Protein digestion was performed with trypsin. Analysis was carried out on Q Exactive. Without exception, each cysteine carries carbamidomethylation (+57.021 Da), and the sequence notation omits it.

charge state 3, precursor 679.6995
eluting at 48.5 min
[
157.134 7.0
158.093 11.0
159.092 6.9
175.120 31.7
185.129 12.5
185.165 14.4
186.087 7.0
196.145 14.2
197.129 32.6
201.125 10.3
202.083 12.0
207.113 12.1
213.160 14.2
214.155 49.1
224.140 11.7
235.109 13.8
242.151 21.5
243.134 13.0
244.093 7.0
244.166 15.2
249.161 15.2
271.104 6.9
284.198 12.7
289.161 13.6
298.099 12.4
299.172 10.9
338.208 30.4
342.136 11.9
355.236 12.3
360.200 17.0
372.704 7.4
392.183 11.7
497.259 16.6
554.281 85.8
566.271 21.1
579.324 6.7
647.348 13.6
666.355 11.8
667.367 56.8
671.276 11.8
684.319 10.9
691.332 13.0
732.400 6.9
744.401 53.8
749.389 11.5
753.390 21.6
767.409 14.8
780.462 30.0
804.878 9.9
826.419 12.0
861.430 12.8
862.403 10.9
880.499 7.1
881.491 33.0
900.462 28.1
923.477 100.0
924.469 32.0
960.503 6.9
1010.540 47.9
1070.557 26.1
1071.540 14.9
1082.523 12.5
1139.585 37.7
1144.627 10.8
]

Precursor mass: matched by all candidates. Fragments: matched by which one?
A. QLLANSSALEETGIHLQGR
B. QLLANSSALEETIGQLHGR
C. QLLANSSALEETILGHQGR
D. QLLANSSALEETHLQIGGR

Answer C: QLLANSSALEETILGHQGR.

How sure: 99%
Peak assignments:
| m/z | ion |
|---|---|
| 175.120 | y1 |
| 360.200 | y3 |
| 497.259 | y4 |
| 554.281 | y5 |
| 667.367 | y6 |
| 881.491 | y8 |
| 1010.540 | y9 |
| 1139.585 | y10 |
| 749.389 | y14++ |
| 242.151 | b2 |
| 355.236 | b3 |
| 158.093 | y1-NH3 |
| 224.140 | b2-H2O |
| 338.208 | b3-NH3 |
| 767.409 | b8-H2O |
| 880.499 | b9-H2O |
| 923.477 | b18-NH3++ |
| 214.155 | a2 |
| 157.134 | int LA-CO |
| 185.129 | int LA |
| 186.087 | int AN |
| 202.083 | int NS |
| 243.134 | int LE |
| 284.198 | int ILG |
| 299.172 | int LAN |